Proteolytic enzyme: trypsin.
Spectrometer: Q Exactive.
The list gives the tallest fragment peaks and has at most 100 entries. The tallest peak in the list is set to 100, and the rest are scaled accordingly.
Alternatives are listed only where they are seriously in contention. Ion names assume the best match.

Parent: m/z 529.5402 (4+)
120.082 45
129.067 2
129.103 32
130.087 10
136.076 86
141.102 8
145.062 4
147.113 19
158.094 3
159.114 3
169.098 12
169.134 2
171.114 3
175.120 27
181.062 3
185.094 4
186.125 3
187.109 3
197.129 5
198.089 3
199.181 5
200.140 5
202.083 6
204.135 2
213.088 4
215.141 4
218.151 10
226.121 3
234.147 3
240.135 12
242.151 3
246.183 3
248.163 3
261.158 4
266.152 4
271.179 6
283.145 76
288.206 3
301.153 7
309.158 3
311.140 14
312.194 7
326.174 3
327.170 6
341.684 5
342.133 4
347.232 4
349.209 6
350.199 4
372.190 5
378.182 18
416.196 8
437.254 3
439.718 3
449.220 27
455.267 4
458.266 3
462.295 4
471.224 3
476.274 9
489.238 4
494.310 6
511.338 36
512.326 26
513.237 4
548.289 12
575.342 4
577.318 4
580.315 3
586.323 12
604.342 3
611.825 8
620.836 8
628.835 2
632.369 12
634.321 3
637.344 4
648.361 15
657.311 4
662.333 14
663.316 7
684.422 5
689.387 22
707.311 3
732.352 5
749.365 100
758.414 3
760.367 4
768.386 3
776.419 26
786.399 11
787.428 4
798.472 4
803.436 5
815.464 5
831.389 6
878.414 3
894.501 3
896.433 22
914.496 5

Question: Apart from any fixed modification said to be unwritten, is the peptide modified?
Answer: Negative.

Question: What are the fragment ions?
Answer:
129.103 y1-H2O+
130.087 y1-NH3+
147.113 y1+
202.083 internal SGG
226.121 b2-H2O+
240.135 internal PAA
246.183 y2+
283.145 b3-H2O+
301.153 b3+
327.170 internal PAAS
347.232 y3+
458.266 y4-H2O+
471.224 b5-H2O+
476.274 y4+
489.238 b5+
575.342 y5+
577.318 b12++
611.825 b13-H2O++
620.836 b13++
632.369 y6+
689.387 y7+
758.414 y8-H2O+
768.386 b8-H2O+
776.419 y8+
786.399 b8+
914.496 b9+

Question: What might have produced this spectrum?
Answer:
1. KDGTSPTVKPAASVSGGVETVK (confidence 99%)

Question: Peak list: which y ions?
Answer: y1, y2, y3, y4, y5, y6, y7 and y8.

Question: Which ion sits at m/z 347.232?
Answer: The peak at m/z 347.232 is y3+: the last 3 residues (TVK), charge 1+.